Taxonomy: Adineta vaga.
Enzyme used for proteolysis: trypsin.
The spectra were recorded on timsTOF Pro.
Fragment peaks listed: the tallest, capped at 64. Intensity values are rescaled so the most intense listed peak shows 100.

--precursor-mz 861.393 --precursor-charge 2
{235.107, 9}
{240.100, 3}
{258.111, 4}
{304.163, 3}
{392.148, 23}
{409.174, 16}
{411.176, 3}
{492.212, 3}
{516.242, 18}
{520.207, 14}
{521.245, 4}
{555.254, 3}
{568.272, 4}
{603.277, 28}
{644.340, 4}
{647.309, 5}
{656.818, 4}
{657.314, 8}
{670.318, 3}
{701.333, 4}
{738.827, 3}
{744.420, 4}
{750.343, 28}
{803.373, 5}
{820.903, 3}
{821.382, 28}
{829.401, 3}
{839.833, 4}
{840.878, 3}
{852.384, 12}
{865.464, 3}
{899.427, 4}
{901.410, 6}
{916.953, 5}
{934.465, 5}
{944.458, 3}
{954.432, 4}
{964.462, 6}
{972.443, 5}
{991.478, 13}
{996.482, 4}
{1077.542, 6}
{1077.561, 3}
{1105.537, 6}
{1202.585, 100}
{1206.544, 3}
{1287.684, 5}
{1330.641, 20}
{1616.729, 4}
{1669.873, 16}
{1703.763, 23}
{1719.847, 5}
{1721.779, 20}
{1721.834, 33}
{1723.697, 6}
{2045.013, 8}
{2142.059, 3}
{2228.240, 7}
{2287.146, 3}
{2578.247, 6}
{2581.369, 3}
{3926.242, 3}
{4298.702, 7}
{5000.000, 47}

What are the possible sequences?
DFEQPNGLAFSPDER
Reliability: 0.99

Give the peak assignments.
304.163 -> y2, 516.242 -> y4, 603.277 -> y5, 750.343 -> y6, 821.382 -> y7, 934.465 -> y8, 991.478 -> y9, 1105.537 -> y10, 1202.585 -> y11, 1330.641 -> y12, 392.148 -> b3, 520.207 -> b4, 901.410 -> b8, 972.443 -> b9, 1206.544 -> b11, 803.373 -> y7-H2O, 656.818 -> y12-H2O(2+), 657.314 -> y12-NH3(2+), 954.432 -> b9-H2O, 235.107 -> a2, 492.212 -> a4, 852.384 -> prec-H2O(2+), 1721.779 -> prec, 240.100 -> int. EQ-H2O, 258.111 -> int. EQ

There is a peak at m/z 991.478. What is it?
Ion y9 is the peak at m/z 991.478: the last 9 residues (GLAFSPDER), charge 1+.

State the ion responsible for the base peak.
The peak at m/z 1202.585 is the ion y11, which here means the last 11 residues (PNGLAFSPDER), charge 1+.